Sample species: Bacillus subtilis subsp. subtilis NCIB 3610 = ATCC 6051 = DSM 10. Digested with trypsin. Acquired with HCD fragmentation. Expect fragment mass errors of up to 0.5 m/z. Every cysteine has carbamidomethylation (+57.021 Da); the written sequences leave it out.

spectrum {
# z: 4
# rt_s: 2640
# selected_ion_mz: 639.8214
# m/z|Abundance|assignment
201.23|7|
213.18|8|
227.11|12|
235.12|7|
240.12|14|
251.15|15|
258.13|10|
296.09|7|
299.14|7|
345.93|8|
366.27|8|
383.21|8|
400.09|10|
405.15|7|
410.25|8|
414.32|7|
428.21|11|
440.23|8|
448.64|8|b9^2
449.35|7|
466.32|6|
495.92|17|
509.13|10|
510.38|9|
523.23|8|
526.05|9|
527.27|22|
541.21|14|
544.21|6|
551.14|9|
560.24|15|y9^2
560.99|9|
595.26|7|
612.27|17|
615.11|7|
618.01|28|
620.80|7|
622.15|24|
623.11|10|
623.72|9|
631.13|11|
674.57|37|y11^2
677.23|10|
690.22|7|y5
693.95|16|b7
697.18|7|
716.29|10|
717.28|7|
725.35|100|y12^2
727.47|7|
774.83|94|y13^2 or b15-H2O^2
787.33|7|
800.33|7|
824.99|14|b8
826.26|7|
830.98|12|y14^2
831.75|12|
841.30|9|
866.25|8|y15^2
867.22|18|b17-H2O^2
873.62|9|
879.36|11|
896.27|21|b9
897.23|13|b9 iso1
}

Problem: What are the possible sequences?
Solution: QAHGENGMAIVTLDEQGDRIFVR (near certain)